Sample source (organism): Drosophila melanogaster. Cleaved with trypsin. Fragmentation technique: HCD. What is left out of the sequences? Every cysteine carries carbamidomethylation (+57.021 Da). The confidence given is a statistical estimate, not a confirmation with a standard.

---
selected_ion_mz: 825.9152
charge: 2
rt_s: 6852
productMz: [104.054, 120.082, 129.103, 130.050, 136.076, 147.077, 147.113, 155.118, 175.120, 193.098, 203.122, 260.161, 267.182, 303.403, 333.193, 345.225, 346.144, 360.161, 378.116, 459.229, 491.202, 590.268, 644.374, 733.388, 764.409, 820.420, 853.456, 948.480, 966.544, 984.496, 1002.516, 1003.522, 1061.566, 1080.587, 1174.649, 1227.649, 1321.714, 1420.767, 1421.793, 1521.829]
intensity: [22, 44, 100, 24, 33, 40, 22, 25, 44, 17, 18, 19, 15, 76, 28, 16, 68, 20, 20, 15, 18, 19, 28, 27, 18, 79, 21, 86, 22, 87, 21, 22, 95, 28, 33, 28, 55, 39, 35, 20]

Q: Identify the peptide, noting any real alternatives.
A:
#1 VMDMLLQSSELTQR, probability 0.99

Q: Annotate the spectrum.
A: 175.120 = y(1), 733.388 = y(6), 820.420 = y(7), 948.480 = y(8), 1061.566 = y(9), 1174.649 = y(10), 346.144 = b(3), 590.268 = b(5), 203.122 = a(2), 360.161 = internal-DML, 378.116 = internal-MDM, 491.202 = internal-MDML, 104.054 = imm M

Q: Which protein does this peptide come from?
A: 2-amino-3-ketobutyrate coenzyme A ligase, mitochondrial (Gcat, Q9VTN9), residues 307 to 320.

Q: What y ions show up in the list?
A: y1, y6, y7, y8, y9 and y10.